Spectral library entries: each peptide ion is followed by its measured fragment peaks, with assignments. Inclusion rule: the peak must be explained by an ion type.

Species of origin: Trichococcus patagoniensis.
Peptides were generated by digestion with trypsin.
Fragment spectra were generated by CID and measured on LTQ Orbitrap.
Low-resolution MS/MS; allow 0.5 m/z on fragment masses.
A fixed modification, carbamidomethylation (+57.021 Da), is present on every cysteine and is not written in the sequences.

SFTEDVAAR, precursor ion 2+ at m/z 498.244
207.10	8	a2
235.08	6	b2
246.19	3	y2
317.41	3	y3
336.16	2	b3
381.21	4	y7++
489.16	100	precursor-H2O++
531.26	4	y5
660.26	4	y6
679.05	3	b6
750.08	3	b7
761.28	24	y7
Reliability: 0.99

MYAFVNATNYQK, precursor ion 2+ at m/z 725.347
267.00	13	a2
275.02	6	y2
294.80	13	b2
366.05	31	b3
484.95	14	a4
512.87	19	b4
535.04	3	y4-NH3
552.01	24	y4
578.11	9	y10++
584.05	18	a5
611.91	48	b5
653.11	32	y5
659.73	9	y11++
698.08	5	a6
716.34	14	precursor-H2O++
779.21	3	b7-H2O
780.06	14	b7-NH3
797.06	17	b7
838.29	100	y7
880.07	7	b8-H2O
881.11	8	b8-NH3
898.07	14	b8
937.18	70	y8
994.14	4	b9-H2O
995.07	6	b9-NH3
1012.01	12	b9
1066.12	3	y9-H2O
1084.37	49	y9
1155.33	68	y10
1175.31	9	b10
1286.24	10	b11-NH3
1303.20	20	b11
1304.27	3	b11 iso1
1318.55	5	y11
Reliability: 0.99